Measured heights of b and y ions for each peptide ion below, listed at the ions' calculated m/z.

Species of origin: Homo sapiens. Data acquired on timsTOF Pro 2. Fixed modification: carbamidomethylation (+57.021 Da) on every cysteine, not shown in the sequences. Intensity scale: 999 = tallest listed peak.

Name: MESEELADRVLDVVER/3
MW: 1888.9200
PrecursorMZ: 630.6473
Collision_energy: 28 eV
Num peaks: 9
261.090 292 b2
502.298 358 y4
531.232 415 b9++
586.325 999 y10++
707.388 650 y12++
730.409 226 y6
771.910 254 y13++
815.426 386 y14++
879.947 490 y15++

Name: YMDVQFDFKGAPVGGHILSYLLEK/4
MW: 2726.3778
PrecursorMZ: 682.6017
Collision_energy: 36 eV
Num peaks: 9
389.239 217 y3
410.138 478 b3
665.387 630 y5
748.927 565 y14++
752.419 217 y6
778.366 217 b14++
915.020 912 y17++
972.533 217 y18++
1046.067 999 y19++

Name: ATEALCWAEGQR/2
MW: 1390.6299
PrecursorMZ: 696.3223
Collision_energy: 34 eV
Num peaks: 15
302.135 156 b3
303.178 409 y2
360.199 782 y3
373.172 939 b4
486.256 289 b5
489.242 602 y4
560.279 999 y5
646.286 614 b6
746.358 939 y6
903.403 722 b8
906.389 879 y7
1019.473 951 y8
1090.510 686 y9
1219.552 470 y10
1320.600 253 y11

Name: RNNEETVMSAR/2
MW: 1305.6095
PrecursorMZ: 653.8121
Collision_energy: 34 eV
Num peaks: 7
664.345 224 y6
744.327 999 b6
793.387 285 y7
843.396 816 b7
1061.468 449 b9
1132.505 714 b10
1150.516 958 y10

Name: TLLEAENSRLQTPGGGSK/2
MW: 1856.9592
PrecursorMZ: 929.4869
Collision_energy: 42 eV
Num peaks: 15
215.139 718 b2
328.223 609 b3
348.188 468 y4
457.266 390 b4
502.262 640 y6
603.310 671 y7
657.345 312 b6
844.452 999 y9
858.420 734 b8
1201.628 172 y12
1255.664 546 b11
1356.712 843 b12
1401.708 343 y14
1530.751 343 y15
1643.835 515 y16

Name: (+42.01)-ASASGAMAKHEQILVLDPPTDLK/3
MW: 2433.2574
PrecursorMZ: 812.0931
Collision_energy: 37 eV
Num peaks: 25
272.124 296 b3
359.156 362 b4
416.178 314 b5
487.215 234 b6
573.324 345 y5
606.277 119 b12++
618.255 128 b7
662.819 49 b13++
670.377 999 y6
719.361 172 b14++
785.404 53 y7
882.951 292 b17++
898.488 88 y8
909.012 44 y16++
974.532 186 y17++
997.556 110 y9
1010.051 177 y18++
1038.562 270 y19++
1082.078 110 y20++
1088.041 292 b21++
1110.641 141 y10
1223.725 93 y11
1324.631 115 b13
1437.715 97 b14
1536.784 88 b15

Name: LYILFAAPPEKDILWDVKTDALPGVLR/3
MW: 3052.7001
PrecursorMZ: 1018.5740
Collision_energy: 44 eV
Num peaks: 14
277.155 479 b2
390.239 972 b3
541.346 862 y5
584.856 684 y11++
642.370 137 y12++
721.428 329 b6
941.541 999 y9
1069.636 547 y10
1083.102 438 y19++
1131.628 150 y20++
1167.147 588 y21++
1202.665 698 y22++
1276.200 137 y23++
1332.742 150 y24++

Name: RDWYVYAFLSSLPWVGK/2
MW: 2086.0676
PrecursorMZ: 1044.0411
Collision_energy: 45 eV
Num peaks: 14
303.203 879 y3
489.282 963 y4
586.335 385 y5
621.278 505 b4
699.419 578 y6
720.346 999 b5
873.483 470 y8
883.410 144 b6
954.447 505 b7
1101.515 481 b8
1204.672 289 y11
1301.631 277 b10
1388.663 842 b11
1501.747 806 b12